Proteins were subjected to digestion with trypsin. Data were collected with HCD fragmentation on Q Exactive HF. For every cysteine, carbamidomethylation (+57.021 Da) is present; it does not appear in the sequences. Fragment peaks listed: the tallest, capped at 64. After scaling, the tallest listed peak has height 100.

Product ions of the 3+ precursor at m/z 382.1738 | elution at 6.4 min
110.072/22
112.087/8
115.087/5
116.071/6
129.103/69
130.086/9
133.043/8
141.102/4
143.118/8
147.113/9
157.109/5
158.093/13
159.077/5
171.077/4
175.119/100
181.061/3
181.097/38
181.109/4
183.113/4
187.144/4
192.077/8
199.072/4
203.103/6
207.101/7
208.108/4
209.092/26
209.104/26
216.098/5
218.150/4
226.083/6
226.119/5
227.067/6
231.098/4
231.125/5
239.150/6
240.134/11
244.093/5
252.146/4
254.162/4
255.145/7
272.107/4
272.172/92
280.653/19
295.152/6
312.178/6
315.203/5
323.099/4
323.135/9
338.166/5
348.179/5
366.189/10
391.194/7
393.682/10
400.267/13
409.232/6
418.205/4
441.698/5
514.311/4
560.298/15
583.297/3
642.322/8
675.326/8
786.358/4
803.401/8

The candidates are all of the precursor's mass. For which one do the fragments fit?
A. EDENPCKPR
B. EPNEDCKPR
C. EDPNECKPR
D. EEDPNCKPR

The peptide is EPNEDCKPR (B). Count the b and y ions that match: 5 for A, 7 for B, 5 for C and 5 for D.

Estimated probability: 0.99
Fragment ions: {"y(1)": 175.119, "y(2)": 272.172, "b(2)-H2O": 209.092, "y(4)^2": 280.653, "y(4)": 560.298, "y(3)": 400.267, "y(1)-NH3": 158.093, "y(6)-H2O^2": 393.682, "b(3)-H2O": 323.135, "imm(C(cam))": 133.043, "y(5)": 675.326, "imm(R-NH3)": 112.087, "y(2)-NH3": 255.145, "NE-H2O internal": 226.083, "NE-CO internal": 216.098, "y(5)^2": 338.166, "y(1)-H2O": 157.109, "NE internal": 244.093, "y(6)-H2O": 786.358, "y(2)-H2O": 254.162}